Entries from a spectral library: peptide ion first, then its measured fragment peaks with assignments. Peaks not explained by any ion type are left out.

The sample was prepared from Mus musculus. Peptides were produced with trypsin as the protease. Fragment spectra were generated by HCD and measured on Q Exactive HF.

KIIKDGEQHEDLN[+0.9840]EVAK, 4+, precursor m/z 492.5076
129.102, int 100.0 <y1-H2O>
130.087, int 34.3 <y1-NH3>
147.113, int 49.3 <y1>
200.140, int 11.3 <y2-H2O>
201.124, int 9.3 <y2-NH3>
218.150, int 26.2 <y2>
225.160, int 12.5 <b2-NH3>
242.186, int 6.6 <b2>
317.219, int 17.3 <y3>
355.268, int 6.7 <b3>
431.886, int 8.3 <b11^3>
446.261, int 15.2 <y4>
561.288, int 27.1 <y5>
638.817, int 8.6 <b11-NH3^2>
647.325, int 6.5 <b11^2>
674.368, int 10.4 <y6>
806.879, int 6.7 <y14^2>
How sure: confident

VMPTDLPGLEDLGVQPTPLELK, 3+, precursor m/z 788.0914
129.103, int 25.4 <y1-H2O>
130.086, int 5.1 <y1-NH3>
147.113, int 10.1 <y1>
203.121, int 46.8 <a2>
231.117, int 8.5 <b2>
242.186, int 3.8 <y2-H2O>
260.197, int 23.5 <y2>
268.166, int 7.4 <internal LPG>
285.155, int 3.7 <internal GVQ>
286.141, int 4.9 <internal DLG>
296.124, int 8.7 <internal PTD-H2O>
300.191, int 3.6 <y5^2>
312.191, int 2.8 <internal TPL>
314.134, int 42.6 <internal PTD>
340.186, int 34.4 <internal PLE>
358.160, int 3.0 <internal LED>
371.228, int 10.3 <y3-H2O>
381.250, int 3.2 <internal LPGL>
389.239, int 8.0 <y3>
409.247, int 3.6 <internal PTPL>
415.182, int 2.8 <internal GLED>
427.219, int 26.7 <internal PTDL>
441.234, int 3.6 <internal TPLE>
445.176, int 3.7 <internal MPTD>
453.272, int 11.7 <internal PLEL>
454.268, int 18.6 <y8-H2O^2>
512.235, int 37.1 <internal PGLED>
538.287, int 9.3 <internal PTPLE>
599.376, int 61.9 <y5>
625.321, int 7.2 <internal PGLEDL>
629.333, int 2.8 <a6>
651.372, int 6.9 <internal PTPLEL>
657.327, int 9.1 <b6>
700.427, int 8.6 <y6>
779.469, int 13.0 <y7-H2O>
797.477, int 100.0 <y7>
811.396, int 3.8 <b8>
907.525, int 9.7 <y8-H2O>
908.510, int 42.4 <y8-NH3>
924.481, int 2.9 <b9>
925.527, int 5.2 <y8>
1024.604, int 4.4 <y9>
1081.625, int 20.3 <y10>
1168.563, int 4.0 <b11>
1194.707, int 3.0 <y11>
How sure: confident